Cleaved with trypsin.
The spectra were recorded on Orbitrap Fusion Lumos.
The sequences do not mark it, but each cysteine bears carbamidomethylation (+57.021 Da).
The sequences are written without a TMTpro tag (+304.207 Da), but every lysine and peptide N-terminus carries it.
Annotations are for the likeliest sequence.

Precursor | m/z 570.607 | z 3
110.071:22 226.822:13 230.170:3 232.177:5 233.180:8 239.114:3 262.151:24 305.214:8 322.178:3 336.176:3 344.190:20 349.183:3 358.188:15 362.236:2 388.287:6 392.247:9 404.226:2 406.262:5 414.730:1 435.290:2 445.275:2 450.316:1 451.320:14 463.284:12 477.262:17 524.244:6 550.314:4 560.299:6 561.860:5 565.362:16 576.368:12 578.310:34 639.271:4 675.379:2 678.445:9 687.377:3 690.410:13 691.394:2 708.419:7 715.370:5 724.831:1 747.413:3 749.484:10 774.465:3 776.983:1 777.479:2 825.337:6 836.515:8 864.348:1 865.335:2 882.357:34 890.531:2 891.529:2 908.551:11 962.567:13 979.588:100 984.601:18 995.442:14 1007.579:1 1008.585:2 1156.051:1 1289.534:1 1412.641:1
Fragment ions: 110.07: H immonium, 262.15: y2+, 305.21: tag ion, 349.18: b4-H2O++, 358.19: b4++, 362.24: b1+, 414.73: b5++, 477.26: b2+, 524.24: y4+, 550.31: a3+, 560.30: b3-H2O+, 578.31: b3+, 639.27: y5+, 687.38: a4+, 715.37: b4+, 724.83: b11++, 825.34: y7+, 864.35: y8-H2O+, 865.34: y8-NH3+, 882.36: y8+, 995.44: y9+
Possible peptides:
  GDTHLGGEDFDSR (99%)
Mods: only the fixed ones; Molecular formula: C65[13C]7H109N19[15N]2O27; Monoisotopic mass: 1708.7977 Da; Backbone bonds with an ion: 9 of 12; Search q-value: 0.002; Cleavage: one end was not made by the enzyme; Residues the ladder does not order: G7-E8, F10-D11, S12-R13